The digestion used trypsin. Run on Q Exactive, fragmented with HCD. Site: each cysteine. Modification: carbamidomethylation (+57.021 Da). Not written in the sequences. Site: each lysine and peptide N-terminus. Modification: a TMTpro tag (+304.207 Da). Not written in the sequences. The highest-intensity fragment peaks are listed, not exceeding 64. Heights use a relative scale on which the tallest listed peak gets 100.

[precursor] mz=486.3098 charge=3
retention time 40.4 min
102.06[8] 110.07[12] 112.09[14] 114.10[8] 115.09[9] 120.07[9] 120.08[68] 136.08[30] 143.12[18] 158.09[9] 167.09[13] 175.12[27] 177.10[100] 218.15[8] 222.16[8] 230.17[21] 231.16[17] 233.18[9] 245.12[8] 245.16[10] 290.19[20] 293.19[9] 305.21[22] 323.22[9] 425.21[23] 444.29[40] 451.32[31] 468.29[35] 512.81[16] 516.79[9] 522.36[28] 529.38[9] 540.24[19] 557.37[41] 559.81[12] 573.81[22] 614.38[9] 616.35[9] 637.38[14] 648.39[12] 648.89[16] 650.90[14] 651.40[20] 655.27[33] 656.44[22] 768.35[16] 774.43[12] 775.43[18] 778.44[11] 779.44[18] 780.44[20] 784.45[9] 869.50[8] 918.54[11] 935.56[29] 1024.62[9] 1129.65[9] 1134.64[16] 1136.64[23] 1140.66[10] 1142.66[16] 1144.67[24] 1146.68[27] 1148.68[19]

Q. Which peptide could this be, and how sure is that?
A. RIVFDAK
Certainty: 98%

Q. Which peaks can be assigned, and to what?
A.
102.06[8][none] 110.07[12][none] 112.09[14][immonium R-NH3] 114.10[8][none] 115.09[9][none] 120.07[9][none] 120.08[68][immonium F] 136.08[30][none] 143.12[18][none] 158.09[9][none] 167.09[13][none] 175.12[27][none] 177.10[100][none] 218.15[8][none] 222.16[8][none] 230.17[21][none] 231.16[17][b1²⁺] 233.18[9][none] 245.12[8][none] 245.16[10][none] 290.19[20][none] 293.19[9][none] 305.21[22][cleaved tag] 323.22[9][none] 425.21[23][none] 444.29[40][none] 451.32[31][y1] 468.29[35][b5²⁺] 512.81[16][none] 516.79[9][none] 522.36[28][y2] 529.38[9][none] 540.24[19][none] 557.37[41][b2-NH3] 559.81[12][none] 573.81[22][none] 614.38[9][none] 616.35[9][none] 637.38[14][y3] 648.39[12][none] 648.89[16][none] 650.90[14][none] 651.40[20][none] 655.27[33][none] 656.44[22][b3-NH3] 768.35[16][none] 774.43[12][none] 775.43[18][none] 778.44[11][none] 779.44[18][none] 780.44[20][none] 784.45[9][y4] 869.50[8][none] 918.54[11][b5-NH3] 935.56[29][b5] 1024.62[9][none] 1129.65[9][none] 1134.64[16][none] 1136.64[23][none] 1140.66[10][none] 1142.66[16][none] 1144.67[24][none] 1146.68[27][none] 1148.68[19][none]

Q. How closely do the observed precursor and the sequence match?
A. The m/z calculates to 486.3092, so the error is +1.2 ppm.